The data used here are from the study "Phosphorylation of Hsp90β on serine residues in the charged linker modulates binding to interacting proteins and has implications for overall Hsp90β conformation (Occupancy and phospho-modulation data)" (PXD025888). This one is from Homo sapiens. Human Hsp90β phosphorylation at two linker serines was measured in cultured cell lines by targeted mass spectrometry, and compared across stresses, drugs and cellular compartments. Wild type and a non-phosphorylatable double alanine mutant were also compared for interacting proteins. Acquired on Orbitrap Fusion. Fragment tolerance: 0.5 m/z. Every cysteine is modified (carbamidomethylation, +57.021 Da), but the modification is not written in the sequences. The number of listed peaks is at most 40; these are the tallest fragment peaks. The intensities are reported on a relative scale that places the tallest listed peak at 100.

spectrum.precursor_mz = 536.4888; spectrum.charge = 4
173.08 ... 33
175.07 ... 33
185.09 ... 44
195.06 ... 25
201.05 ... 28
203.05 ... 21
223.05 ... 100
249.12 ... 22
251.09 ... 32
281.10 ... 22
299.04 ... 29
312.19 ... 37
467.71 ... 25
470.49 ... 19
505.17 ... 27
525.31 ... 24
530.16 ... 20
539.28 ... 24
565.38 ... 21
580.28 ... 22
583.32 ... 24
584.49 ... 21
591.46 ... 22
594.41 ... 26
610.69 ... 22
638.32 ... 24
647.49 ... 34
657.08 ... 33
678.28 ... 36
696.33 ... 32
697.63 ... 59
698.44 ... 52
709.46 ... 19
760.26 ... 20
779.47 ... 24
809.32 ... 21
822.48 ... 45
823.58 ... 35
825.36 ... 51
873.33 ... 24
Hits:
- ETGLSYTEDDKKAS[Phospho]PEHR: 98%
Matched intensity: 24% | Measured neutral mass: 2141.926 Da | Residues the ladder does not order: E1-T7, E8-E16
Annotation:
- 312.19: y2
- 678.28: y6-H3PO4
- 647.49: y11-H3PO4++
- 657.08: b17+++
- 175.07: y1
- 696.33: y11++
- 779.47: y13-H3PO4++
- 525.31: y9-H3PO4++
- 203.05: a2
- 565.38: y9-H2O++